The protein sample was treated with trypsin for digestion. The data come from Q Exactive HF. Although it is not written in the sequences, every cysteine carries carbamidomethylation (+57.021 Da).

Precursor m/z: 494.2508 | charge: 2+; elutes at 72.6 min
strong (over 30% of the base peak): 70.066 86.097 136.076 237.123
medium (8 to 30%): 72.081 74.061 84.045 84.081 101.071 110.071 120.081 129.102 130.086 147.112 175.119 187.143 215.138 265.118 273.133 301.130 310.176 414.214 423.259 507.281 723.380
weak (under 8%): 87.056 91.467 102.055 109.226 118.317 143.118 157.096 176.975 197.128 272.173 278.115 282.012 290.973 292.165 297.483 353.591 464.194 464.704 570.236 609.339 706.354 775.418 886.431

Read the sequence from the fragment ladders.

The precursor ion at m/z 494.2508 carries charge 2+, so its neutral mass is 986.487 Da.

y ions: C-terminus first, starting mass water plus a proton (19.018):
y1 147.112: +128.094 = K
y2 310.176: +163.064 = Y
y3 423.259: +113.083 = L/I
y4 609.339: +186.080 = W
y5 723.380: +114.041 = N
Gap from the last y ion to MH+: 264.11 = maybe T + Y; order not shown

Together the steps give <gap 264.11>NWLYK, with each open stretch written as its mass. I and L are not distinguished.

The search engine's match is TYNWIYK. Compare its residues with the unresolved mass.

- TY: calculated 264.111, observed 264.11
The peptide's calculated mass is 986.486 Da.

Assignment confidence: secure
Assignments:
147.112  y1
310.176  y2
423.259  y3
609.339  y4
723.380  y5
265.118  b2
129.102  y1-H2O
130.086  y1-NH3
292.165  y2-H2O
706.354  y5-NH3
74.061  a1
237.123  a2
273.133  int(NW-CO)
278.115  int(YN)
301.130  int(NW)
414.214  int(NWI)
464.194  int(YNW)
84.081  imm(K-NH3)
86.097  imm(L/I)
87.056  imm(N)
136.076  imm(Y)